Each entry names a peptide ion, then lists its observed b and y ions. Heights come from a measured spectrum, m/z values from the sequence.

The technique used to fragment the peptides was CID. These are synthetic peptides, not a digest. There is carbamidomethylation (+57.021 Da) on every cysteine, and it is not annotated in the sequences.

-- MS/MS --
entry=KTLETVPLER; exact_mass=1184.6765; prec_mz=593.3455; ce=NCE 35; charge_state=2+
	(175.119;39) y1
	(230.150;78) b2
	(304.162;26) y2
	(307.187;39) y5 2+
	(343.234;39) b3
	(417.246;26) y3
	(472.277;117) b4
	(478.774;26) y8 2+
	(514.298;1000) y4
	(529.298;65) y9 2+
	(573.324;104) b5
	(613.367;351) y5
	(672.393;299) b6
	(714.414;792) y6
	(769.445;13) b7
	(843.457;532) y7
	(882.529;26) b8
	(956.541;857) y8
	(1011.572;91) b9
	(1057.589;948) y9

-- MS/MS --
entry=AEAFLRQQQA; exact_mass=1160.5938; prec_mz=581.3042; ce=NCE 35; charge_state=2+
	(201.087;90) b2
	(218.114;60) y2
	(272.124;80) b3
	(346.172;20) y3
	(419.193;60) b4
	(445.746;40) y7 2+
	(472.751;120) b8 2+
	(474.231;50) y4
	(481.264;270) y8 2+
	(532.277;120) b5
	(536.780;1000) b9 2+
	(545.786;30) y9 2+
	(630.332;220) y5
	(688.378;130) b6
	(743.416;140) y6
	(816.436;100) b7
	(890.484;90) y7
	(944.495;250) b8
	(961.521;70) y8

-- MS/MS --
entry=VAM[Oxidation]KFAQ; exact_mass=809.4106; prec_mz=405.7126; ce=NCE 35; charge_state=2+
	(147.076;161) y1
	(171.113;339) b2
	(218.114;54) y2
	(318.148;36) b3
	(320.660;125) y5 2+
	(332.678;36) b6 2+
	(356.178;447) y6 2+
	(365.182;54) y3
	(446.243;54) b4
	(493.277;214) y4
	(593.312;71) b5
	(640.312;1000) y5
	(664.349;357) b6
	(711.349;268) y6

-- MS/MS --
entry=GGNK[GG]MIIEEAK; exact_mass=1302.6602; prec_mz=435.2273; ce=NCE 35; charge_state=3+
	(147.113;10) y1
	(218.150;40) y2
	(229.093;20) b3
	(236.119;20) b4 2+
	(238.621;10) y4 2+
	(295.163;370) y5 2+
	(301.639;130) b5 2+
	(347.193;50) y3
	(351.705;210) y6 2+
	(358.181;710) b6 2+
	(414.723;270) b7 2+
	(417.225;60) y7 2+
	(471.231;70) b4
	(476.235;410) y4
	(479.245;50) b8 2+
	(538.294;180) y8 2+
	(543.766;30) b9 2+
	(579.285;40) b10 2+
	(589.319;1000) y5
	(595.316;60) y9 2+
	(602.271;290) b5
	(623.827;10) y10 2+
	(702.403;240) y6
	(715.356;220) b6
	(833.444;10) y7

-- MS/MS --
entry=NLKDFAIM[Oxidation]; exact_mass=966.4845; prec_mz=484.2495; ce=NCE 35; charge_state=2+
	(166.053;420) y1
	(228.134;150) b2
	(279.137;260) y2
	(350.174;80) y3
	(356.229;30) b3
	(401.727;40) b7 2+
	(427.228;20) y7 2+
	(471.256;40) b4
	(497.243;20) y4
	(612.270;50) y5
	(618.325;100) b5
	(689.362;260) b6
	(740.365;640) y6
	(802.446;1000) b7